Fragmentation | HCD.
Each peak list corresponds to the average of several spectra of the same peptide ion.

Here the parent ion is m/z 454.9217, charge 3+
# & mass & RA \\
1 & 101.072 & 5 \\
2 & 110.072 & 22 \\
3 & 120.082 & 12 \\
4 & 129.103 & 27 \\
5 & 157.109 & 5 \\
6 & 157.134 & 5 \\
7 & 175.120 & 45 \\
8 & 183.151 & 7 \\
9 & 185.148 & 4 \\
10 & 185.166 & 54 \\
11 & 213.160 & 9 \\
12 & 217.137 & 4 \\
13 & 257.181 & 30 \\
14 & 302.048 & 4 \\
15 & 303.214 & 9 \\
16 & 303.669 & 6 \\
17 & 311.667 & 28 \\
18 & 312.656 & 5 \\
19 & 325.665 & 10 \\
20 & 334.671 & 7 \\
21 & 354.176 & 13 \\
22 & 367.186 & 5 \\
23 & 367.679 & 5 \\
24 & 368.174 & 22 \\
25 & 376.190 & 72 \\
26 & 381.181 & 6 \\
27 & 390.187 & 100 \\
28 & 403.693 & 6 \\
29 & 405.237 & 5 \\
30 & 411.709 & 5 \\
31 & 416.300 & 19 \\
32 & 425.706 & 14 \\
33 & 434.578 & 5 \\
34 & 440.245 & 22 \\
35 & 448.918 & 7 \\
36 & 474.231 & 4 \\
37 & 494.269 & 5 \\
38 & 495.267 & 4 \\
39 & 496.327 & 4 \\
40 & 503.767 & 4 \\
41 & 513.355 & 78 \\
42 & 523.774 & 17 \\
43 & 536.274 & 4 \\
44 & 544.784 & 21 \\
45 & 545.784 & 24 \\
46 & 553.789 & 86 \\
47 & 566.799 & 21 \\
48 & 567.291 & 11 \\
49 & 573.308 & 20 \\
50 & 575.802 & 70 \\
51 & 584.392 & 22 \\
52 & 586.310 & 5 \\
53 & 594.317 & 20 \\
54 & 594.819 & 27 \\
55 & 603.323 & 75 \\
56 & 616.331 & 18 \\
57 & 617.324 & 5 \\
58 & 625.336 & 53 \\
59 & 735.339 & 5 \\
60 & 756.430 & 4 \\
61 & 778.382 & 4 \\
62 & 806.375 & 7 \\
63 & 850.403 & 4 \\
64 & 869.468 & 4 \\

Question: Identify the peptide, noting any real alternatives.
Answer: IVGLQTEAPLKR, carrying a potassium ion in place of a proton (+37.956 Da) at an undetermined site
How sure: very high

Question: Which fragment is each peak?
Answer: 101.072 = imm. Q, 157.109 = y1-H2O, 175.120 = y1, 185.166 = a2, 213.160 = b2, 257.181 = y4++, 303.214 = y2, 367.186 = y6-H2O++, 367.679 = y6-NH3++, 376.190 = y6++, 416.300 = y3, 448.918 = precursor-H2O+++, 496.327 = y4-NH3, 513.355 = y4, 566.799 = y10-H2O++, 567.291 = y10-NH3++, 575.802 = y10++, 584.392 = y5, 586.310 = b11-NH3++, 594.819 = b11++, 616.331 = y11-H2O++, 625.336 = y11++, 850.403 = b8

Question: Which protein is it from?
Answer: Formate acetyltransferase 1 (pflB, P09373), residues 97 to 108.

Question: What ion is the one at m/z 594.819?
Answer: The peak at m/z 594.819 is assigned to b11++, which represents the first 11 residues (IVGLQTEAPLK), charge 2+.

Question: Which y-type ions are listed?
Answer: y1, y2, y3, y4, y5, y6, y10 and y11.